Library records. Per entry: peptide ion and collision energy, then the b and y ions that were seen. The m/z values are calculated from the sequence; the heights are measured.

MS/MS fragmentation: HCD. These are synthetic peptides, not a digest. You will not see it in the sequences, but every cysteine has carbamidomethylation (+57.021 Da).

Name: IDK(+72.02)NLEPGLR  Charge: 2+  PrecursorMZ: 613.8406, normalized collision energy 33
175.119 231 y1
229.118 91 b2
288.203 35 y2
345.224 30 y3
429.234 120 b3
442.277 999 y4
499.785 31 y8^2
543.277 99 b4
557.299 18 y9^2
571.320 286 y5
656.361 33 b5
684.404 330 y6
798.447 567 y7
998.563 211 y8
1113.590 289 y9

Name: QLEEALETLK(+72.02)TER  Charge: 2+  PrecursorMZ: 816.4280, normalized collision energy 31
175.119 683 y1
242.150 165 b2
304.162 184 y2
371.193 157 b3
405.209 137 y3
718.409 32 y5
813.399 127 b7
819.457 315 y6
948.500 999 y7
1027.531 19 b9
1061.584 418 y8
1132.621 128 y9
1261.663 54 y10
1390.706 618 y11

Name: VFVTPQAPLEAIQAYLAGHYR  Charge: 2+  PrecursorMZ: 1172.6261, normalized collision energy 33
175.119 70 y1
247.144 589 b2
338.182 61 y2
346.213 145 b3
447.260 98 b4
475.241 40 y3
532.263 138 y4
603.300 132 y5
696.357 14 y12^2
716.384 125 y6
743.409 33 b7
801.425 31 y14^2
836.944 37 y15^2
879.447 157 y7
949.500 70 y17^2
950.484 205 y8
1078.543 291 y9
1191.627 191 y10
1262.664 270 y11
1391.707 139 y12
1504.791 69 y13
1601.844 999 y14
1672.881 213 y15
1800.939 26 y16
1897.992 310 y17

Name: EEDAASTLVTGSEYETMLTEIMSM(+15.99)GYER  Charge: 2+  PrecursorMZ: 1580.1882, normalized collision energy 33
175.119 697 y1
259.092 371 b2
374.119 263 b3
445.157 315 b4
467.225 217 y3
516.194 670 b5
524.246 959 y4
671.282 250 y5
704.273 376 b7
758.314 999 y6
817.357 326 b8
889.354 969 y7
1002.438 617 y8
1232.529 536 y10
1345.613 356 y11
1476.653 284 y12
1577.701 356 y13
1869.807 224 y15

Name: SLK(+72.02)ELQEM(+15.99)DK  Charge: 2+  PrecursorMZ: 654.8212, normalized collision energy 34
147.113 229 y1
201.123 286 b2
262.140 173 y2
401.239 685 b3
409.175 310 y3
530.282 179 b4
538.218 359 y4
554.763 257 y8^2
666.276 372 y5
779.360 852 y6
908.403 999 y7
1108.519 745 y8